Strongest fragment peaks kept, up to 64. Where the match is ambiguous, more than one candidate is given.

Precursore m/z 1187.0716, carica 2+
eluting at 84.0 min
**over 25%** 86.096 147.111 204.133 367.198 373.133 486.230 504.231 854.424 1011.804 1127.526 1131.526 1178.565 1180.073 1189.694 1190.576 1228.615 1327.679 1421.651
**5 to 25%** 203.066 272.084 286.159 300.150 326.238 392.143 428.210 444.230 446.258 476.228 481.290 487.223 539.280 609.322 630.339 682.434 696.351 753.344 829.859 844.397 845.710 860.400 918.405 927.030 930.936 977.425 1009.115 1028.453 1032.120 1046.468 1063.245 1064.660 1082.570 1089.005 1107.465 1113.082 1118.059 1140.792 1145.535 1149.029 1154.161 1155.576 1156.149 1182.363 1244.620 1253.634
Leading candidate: SDSTIGDLADAVFQVGTSELYGK [high]
Mods: none
Formula: C103H161N25O39
Theoretical neutral mass: 2372.1384 Da
Precursor error: -4.1 ppm
Backbone bonds with an ion: 11 of 22
Source protein: 3-hexulose-6-phosphate isomerase (hpi1, G4T0K4)
Residues: 111-133
Order taken from the database: S1-D2, S3-I5, G6-A9, D10-A11, F13-V15, G16-T17, E19-L20
Annotation: 1228.62 y11+ | 854.42 y8+ | 204.13 y2+ | 373.13 b4-H2O+ | 367.20 y3+ | 1178.57 precursor-NH3++ | 504.23 b5+ | 147.11 y1+ | 1327.68 y12+ | 1127.53 b12-H2O+ | 86.10 Imm-L/I | 1145.54 b12+ | 609.32 y5+ | 272.08 b3-H2O+ | 860.40 b9+ | 1046.47 b11+ | 696.35 y6+ | 203.07 b2+ | 1028.45 b11-H2O+

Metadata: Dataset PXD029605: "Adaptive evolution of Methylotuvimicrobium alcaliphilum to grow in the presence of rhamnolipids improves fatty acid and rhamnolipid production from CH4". The sample was obtained from Methylotuvimicrobium alcaliphilum 20Z. Conditions of this sample: material: cells; medium: Pi medium with methane. Peptides were generated by digestion with trypsin. Instrument of acquisition: 6550 iFunnel Q-TOF LC/MS.